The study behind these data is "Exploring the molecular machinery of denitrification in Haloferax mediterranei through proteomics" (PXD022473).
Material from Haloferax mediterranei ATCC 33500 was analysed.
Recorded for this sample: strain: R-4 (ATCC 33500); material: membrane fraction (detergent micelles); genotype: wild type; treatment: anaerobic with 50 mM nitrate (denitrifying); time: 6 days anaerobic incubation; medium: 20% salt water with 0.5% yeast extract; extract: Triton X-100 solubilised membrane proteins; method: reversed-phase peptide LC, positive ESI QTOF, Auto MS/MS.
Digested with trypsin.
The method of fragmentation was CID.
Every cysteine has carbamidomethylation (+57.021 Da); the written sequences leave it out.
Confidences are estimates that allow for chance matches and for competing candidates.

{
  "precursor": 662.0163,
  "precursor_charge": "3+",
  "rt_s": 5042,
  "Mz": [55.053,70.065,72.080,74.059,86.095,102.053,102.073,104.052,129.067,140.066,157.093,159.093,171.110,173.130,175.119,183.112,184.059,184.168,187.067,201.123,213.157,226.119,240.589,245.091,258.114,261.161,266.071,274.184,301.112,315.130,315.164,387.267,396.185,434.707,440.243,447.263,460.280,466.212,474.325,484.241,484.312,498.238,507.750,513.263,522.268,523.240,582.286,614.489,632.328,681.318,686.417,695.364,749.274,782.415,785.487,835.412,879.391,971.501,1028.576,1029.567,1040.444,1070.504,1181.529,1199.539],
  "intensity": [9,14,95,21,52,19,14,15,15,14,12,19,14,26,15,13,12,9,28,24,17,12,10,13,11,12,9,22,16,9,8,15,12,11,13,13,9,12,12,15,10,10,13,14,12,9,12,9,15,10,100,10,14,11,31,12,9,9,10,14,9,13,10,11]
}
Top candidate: TVVGDQLGDAGGEVGELLVR, probability 0.90
Formula: C84H142N24O31
Precursor mass error: -0.1 ppm
Share of listed intensity explained: 52%
Bond coverage: 8 of 19
Protein: Acyl-CoA synthetase (faa1, I3R642)
Organism: Haloferax mediterranei
Marked peaks:
imm V 72.080
a1 74.059
imm L/I 86.095
imm E 102.053
AG internal 129.067
a2 173.130
y1 175.119
b2-H2O 183.112
b2 201.123
LV internal 213.157
y2 274.184
GDQ internal 301.112
AGGE internal 315.130
y3 387.267
b6-H2O 582.286
y6 686.417
b7-H2O 695.364
y7 785.487
y10 1028.576
b12 1070.504
b13-H2O 1181.529
b13 1199.539